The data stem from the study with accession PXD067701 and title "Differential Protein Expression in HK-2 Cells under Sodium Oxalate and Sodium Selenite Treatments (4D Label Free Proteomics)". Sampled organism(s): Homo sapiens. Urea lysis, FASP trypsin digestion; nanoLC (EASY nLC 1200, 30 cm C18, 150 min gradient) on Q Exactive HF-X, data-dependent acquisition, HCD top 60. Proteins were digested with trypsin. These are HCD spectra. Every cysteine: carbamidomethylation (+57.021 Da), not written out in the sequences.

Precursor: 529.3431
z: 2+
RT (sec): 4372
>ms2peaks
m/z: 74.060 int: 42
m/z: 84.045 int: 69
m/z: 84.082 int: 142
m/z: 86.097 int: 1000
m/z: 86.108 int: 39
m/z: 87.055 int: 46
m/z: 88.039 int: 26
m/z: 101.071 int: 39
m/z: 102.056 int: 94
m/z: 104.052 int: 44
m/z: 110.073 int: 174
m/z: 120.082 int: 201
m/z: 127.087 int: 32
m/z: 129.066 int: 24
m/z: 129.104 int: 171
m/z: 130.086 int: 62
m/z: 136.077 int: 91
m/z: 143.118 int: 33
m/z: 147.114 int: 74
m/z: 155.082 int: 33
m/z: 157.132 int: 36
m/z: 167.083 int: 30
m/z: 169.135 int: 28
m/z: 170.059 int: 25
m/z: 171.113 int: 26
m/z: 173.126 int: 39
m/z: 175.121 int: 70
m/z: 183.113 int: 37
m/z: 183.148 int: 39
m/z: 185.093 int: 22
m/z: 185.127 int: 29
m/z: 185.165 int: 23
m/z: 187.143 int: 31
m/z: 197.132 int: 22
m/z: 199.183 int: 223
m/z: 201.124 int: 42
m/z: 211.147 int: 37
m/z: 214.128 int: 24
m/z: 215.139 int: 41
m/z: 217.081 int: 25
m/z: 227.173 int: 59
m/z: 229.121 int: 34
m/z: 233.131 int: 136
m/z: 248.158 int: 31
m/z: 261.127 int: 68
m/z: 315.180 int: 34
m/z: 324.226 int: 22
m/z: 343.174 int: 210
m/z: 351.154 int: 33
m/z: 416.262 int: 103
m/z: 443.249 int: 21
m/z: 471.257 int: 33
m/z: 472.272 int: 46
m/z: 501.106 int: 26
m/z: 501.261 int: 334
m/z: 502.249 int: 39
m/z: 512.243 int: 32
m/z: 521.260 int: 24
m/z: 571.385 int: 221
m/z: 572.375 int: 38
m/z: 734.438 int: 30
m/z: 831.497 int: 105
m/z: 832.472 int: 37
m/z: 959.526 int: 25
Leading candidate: LIPYPLITK, probability 0.75
Observed mass: 1056.672 Da
Assignments: 74.060 (T immonium) | 86.097 (L/I immonium) | 130.086 (y1-NH3) | 136.077 (Y immonium) | 227.173 (b2) | 248.158 (y2) | 324.226 (b3) | 471.257 (internal IPYP) | 734.438 (y6) | 831.497 (y7)